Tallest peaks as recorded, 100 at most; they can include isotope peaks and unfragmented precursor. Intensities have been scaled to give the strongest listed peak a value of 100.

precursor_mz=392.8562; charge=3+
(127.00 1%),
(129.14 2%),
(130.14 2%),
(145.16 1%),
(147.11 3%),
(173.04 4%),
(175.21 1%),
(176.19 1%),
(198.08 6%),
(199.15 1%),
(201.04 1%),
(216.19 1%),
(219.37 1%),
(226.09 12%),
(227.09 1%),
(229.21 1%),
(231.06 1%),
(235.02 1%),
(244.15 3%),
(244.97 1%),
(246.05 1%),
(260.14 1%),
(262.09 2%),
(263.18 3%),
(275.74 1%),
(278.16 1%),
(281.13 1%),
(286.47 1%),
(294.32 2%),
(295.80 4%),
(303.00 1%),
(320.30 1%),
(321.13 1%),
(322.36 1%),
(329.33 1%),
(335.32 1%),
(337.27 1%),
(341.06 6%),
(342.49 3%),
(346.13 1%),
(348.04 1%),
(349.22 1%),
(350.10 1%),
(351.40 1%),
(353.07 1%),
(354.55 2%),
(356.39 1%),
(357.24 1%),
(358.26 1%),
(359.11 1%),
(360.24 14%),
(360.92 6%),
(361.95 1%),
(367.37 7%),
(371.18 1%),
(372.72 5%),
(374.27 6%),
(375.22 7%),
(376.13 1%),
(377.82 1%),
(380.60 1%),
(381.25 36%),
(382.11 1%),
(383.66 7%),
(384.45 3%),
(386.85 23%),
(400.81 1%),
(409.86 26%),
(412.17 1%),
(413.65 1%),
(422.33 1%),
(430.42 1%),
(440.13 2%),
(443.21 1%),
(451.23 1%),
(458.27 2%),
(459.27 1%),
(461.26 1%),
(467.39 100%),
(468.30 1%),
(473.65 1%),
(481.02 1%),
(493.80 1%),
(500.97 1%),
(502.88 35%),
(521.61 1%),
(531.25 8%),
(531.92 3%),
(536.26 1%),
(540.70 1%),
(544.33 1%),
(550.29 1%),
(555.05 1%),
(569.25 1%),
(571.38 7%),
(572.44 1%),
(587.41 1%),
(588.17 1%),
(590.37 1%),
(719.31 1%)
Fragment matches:
147.11	y1
295.80	y4^2+
360.24	y5^2+
409.86	y6^2+
467.39	y7^2+
502.88	y8^2+
531.25	y9^2+
173.04	b2
244.15	b3
294.32	b6^2+
130.14	y1-NH3
226.09	b3-H2O
341.06	b4-H2O
440.13	b5-H2O
386.85	parent-H2O^3+
Likeliest peptide: N[Deamidated]GADVEEWKK
Confidence in the match: 0.98
Mods: deamidation on N1; Formula: C51H77N13O19; Explained intensity: 60%; Cleavages seen: 7 of 9; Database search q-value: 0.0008; Source protein: Leucyl aminopeptidase (Aminopeptidase T) (SAMN02745229_00281, A0A1M5QEV9); Neutral mass: 1175.547 Da; Stretches of unproven order: E7-K9

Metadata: Recorded for this sample: medium: YCFA medium. enzyme=trypsin. The fragments were produced by CID. Fragment masses are of low resolution, good to about 0.5 m/z.